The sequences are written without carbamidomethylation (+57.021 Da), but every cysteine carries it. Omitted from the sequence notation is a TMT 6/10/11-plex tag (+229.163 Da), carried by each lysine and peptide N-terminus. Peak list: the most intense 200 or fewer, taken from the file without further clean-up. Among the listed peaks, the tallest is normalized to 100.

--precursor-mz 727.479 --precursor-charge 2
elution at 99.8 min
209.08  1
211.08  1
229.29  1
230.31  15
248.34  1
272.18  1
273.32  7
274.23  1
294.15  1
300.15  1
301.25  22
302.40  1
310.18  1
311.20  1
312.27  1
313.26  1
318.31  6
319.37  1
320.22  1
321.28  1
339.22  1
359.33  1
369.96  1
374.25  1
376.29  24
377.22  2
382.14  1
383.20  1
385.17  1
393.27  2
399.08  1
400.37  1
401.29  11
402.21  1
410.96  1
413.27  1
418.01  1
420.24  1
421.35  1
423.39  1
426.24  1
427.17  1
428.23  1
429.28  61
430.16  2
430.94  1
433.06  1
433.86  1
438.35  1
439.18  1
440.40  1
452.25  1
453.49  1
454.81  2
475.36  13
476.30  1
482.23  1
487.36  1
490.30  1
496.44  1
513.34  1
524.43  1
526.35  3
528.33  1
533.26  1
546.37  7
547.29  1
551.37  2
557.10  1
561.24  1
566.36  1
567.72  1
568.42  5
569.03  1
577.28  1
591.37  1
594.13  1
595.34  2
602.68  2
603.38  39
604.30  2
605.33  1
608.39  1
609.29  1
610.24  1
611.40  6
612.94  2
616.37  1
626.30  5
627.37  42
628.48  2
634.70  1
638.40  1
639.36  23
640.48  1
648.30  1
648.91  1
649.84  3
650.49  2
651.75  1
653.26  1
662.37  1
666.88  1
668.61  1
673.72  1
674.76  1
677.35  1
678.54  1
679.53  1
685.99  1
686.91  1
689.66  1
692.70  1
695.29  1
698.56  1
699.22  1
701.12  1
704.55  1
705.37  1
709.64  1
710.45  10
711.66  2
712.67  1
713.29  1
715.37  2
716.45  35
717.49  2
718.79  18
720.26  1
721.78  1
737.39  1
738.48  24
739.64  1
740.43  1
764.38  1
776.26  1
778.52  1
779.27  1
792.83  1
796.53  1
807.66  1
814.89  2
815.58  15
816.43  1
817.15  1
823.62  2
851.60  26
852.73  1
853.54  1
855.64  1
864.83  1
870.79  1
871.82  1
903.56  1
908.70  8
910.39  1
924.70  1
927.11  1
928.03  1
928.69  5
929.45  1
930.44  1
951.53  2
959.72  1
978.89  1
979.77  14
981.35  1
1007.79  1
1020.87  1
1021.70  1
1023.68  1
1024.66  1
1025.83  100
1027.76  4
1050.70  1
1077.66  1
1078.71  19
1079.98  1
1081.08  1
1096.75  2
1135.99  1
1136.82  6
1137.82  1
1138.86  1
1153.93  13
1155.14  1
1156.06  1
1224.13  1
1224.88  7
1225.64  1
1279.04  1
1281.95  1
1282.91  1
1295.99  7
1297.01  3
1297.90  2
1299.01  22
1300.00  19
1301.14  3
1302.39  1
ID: AQPLVLGAVK, very high
Chemical formula: C62[13C]8H122N14[15N]2O16
Calculated monoisotopic mass: 1452.9434 Da
Explained intensity: 69%
Cleavages seen: 9 of 9
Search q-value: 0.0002
Source protein: Narbonolide/10-deoxymethynolide synthase PikA1 (PAPYR_8948, A0ABQ8U9J5)
Protein positions: 5534-5543
Observed mass: 1452.943 Da
Order taken from the database: none
Assigned peaks:
m/z 1025.83: y8
m/z 429.28: b2
m/z 603.38: y4
m/z 716.45: y5
m/z 851.60: b6
m/z 376.29: y1
m/z 738.48: b5
m/z 639.36: b4
m/z 301.25: b1
m/z 1078.71: b9
m/z 718.79: parent-H2O^2
m/z 815.58: y6
m/z 979.77: b8
m/z 475.36: y2
m/z 1153.93: y9
m/z 401.29: a2
m/z 710.45: a5
m/z 908.70: b7
m/z 546.37: y3
m/z 273.32: a1
m/z 1136.82: y9-NH3
m/z 611.40: a4
m/z 928.69: y7
m/z 526.35: b3
m/z 604.30: y4 isotope
m/z 430.16: b2 isotope
m/z 717.49: y5 isotope
m/z 377.22: y1 isotope
m/z 852.73: b6 isotope
m/z 739.64: b5 isotope
m/z 640.48: b4 isotope
m/z 816.43: y6 isotope
m/z 547.29: y3 isotope
m/z 1137.82: y9-NH3 isotope
m/z 476.30: y2 isotope

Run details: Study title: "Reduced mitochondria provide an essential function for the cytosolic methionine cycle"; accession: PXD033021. The material is from Paratrimastix pyriformis. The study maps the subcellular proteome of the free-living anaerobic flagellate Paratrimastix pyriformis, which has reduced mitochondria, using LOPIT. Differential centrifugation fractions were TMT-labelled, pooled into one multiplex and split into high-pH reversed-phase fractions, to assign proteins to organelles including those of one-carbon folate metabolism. Sample details: material: cells; tmt channels: differential centrifugation subcellular fractions (LOPIT). Peptides were produced with trypsin as the protease. Spectra from Orbitrap Fusion, fragmentation method CID. The fragment scans are low resolution (about ±0.5 m/z).